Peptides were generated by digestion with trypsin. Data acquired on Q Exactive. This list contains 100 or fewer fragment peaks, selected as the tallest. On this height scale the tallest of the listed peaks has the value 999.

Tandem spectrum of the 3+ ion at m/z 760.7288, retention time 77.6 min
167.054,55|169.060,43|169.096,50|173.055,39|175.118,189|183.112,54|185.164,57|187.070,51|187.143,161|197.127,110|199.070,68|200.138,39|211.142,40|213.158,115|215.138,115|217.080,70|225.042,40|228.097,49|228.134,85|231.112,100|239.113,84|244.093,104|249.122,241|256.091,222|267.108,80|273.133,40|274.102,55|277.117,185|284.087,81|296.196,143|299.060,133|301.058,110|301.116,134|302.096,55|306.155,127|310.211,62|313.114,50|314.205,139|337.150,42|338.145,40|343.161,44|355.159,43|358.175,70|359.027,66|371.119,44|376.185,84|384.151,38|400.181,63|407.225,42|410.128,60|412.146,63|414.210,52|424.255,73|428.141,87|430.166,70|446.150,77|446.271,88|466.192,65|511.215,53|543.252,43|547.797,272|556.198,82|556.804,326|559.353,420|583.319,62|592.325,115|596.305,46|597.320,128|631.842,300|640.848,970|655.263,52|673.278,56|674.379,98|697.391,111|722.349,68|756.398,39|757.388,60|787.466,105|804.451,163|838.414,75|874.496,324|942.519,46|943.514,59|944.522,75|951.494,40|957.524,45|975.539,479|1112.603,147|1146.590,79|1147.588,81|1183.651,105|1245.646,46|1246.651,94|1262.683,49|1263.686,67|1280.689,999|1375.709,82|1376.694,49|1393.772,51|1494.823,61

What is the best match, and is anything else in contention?
GSEGDQVLTIPAHTSLDLGTLR
Confidence: 99%

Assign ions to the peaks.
{"y(1)+ +R": 175.118, "y(4)+ +GTL": 446.271, "y(5)+ +L": 559.353, "y(6)+ +D": 674.379, "y(7)+ +L": 787.466, "y(8)+ +S": 874.496, "y(9)+ +T": 975.539, "y(10)+ +H": 1112.603, "y(10)++": 556.804, "y(11)+ +A": 1183.651, "y(11)++": 592.325, "y(12)+ +P": 1280.689, "y(12)++": 640.848, "y(13)+ +I": 1393.772, "y(13)++": 697.391, "y(14)+ +T": 1494.823, "y(15)++ +L": 804.451, "b(3)+ +GSE": 274.102, "b(5)+ +GD": 446.150, "b(7)+ +QV": 673.278, "y(9)-H2O+": 957.524, "y(10)-H2O++": 547.797, "y(11)-H2O++": 583.319, "y(12)-H2O+": 1262.683, "y(12)-H2O++": 631.842, "b(3)-H2O+": 256.091, "b(4)-H2O+": 313.114, "b(5)-H2O+": 428.141, "b(6)-H2O+": 556.198, "b(7)-H2O+": 655.263, "internal-EG-H2O": 169.060, "internal-PA": 169.096, "internal-GD": 173.055, "internal-VL-CO": 185.164, "internal-EG": 187.070, "internal-LT-CO": 187.143, "internal-LT-H2O": 197.127, "internal-SE-H2O": 199.070, "internal-QV-CO": 200.138, "internal-IP": 211.142, "internal-VL": 213.158, "internal-LT": 215.138, "internal-SE": 217.080, "internal-QV": 228.134, "internal-HT": 239.113, "internal-DQ": 244.093, "internal-EGD-H2O": 284.087, "internal-VLT-H2O": 296.196, "internal-GDQ": 301.116, "internal-EGD": 302.096, "internal-PAH": 306.155, "internal-VLT": 314.205, "internal-DQV": 343.161, "internal-GDQV": 400.181, "y(12)-H2O+ M+1": 1263.686}

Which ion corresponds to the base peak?
The ion at m/z 1280.689 is y(12)+, corresponding to the last 12 residues (PAHTSLDLGTLR), charge 1+.

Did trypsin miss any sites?
No, none.